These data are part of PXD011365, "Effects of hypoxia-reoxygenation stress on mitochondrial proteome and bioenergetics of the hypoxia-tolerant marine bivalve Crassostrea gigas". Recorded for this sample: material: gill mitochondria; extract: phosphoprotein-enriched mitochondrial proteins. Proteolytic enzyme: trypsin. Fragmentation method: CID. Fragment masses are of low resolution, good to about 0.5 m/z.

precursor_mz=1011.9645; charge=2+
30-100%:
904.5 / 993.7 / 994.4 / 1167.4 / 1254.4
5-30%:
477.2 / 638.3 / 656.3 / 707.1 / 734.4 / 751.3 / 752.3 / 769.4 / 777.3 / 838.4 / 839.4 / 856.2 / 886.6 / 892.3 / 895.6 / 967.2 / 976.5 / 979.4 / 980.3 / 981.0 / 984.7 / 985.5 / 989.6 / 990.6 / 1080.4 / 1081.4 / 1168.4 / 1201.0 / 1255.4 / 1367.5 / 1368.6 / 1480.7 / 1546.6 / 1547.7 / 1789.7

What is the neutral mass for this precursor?
That works out to 2021.914 Da: (m/z − 1.00728) × 2.

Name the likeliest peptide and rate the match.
{"TNPETLLSSTSDNWDQSK": "confident"}

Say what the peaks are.
y(4) 477.2 | b(6)-H2O 638.3 | b(6) 656.3 | b(7)-H2O 751.3 | b(7)-NH3 752.3 | b(7) 769.4 | y(6) 777.3 | b(8)-H2O 838.4 | b(8) or y(15) 2+ 856.2 | y(7) 892.3 | y(16) 2+ 904.5 | y(8) 979.4 | y(8) isotope 980.3 | y(9) 1080.4 | y(9) isotope 1081.4 | y(10) 1167.4 | y(10) isotope 1168.4 | y(11) 1254.4 | y(11) isotope 1255.4 | y(12) 1367.5 | y(12) isotope 1368.6 | y(13) 1480.7 | b(14) 1546.6 | b(14) isotope 1547.7

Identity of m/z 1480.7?
Peak m/z 1480.7 -> y(13): the last 13 residues (LLSSTSDNWDQSK), charge 1+.

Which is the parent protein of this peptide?
RING-type E3 ubiquitin transferase (CGI_10007125, K1R9W0), residues 298 to 315.